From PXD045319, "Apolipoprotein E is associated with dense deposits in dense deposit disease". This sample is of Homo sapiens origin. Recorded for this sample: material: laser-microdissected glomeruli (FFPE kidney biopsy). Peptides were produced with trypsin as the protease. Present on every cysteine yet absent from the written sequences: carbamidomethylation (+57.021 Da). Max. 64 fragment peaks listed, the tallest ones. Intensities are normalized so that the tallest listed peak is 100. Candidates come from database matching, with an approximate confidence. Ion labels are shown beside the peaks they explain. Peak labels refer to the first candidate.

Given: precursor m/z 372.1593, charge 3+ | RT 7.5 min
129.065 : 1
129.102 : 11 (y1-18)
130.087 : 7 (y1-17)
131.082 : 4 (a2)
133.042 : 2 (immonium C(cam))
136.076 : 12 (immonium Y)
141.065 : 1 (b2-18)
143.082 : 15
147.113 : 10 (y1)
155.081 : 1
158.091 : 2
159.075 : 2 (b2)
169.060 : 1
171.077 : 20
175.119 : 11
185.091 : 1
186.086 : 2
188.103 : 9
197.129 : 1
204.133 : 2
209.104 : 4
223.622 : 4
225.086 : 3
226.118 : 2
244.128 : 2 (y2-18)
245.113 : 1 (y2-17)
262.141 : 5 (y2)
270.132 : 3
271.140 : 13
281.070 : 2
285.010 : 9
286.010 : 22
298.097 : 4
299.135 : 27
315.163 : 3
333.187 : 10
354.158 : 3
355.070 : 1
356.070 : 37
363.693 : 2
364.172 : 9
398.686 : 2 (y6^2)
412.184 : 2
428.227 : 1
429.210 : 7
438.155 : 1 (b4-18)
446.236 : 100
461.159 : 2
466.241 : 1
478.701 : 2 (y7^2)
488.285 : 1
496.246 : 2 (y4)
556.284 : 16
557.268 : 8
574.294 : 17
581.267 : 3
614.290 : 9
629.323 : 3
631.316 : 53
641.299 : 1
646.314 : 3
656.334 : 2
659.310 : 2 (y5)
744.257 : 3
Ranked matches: {"GTCHYYAN(+0.98)K": 0.90}
Mods: deamidation on N8
Formula: C48H67N13O16S
Monoisotopic mass: 1113.4549 Da
Bond coverage: 6 of 8
Organism: Homo sapiens
Observed mass: 1113.456 Da
Residues whose order the peaks leave open: G1-T2, Y6-A7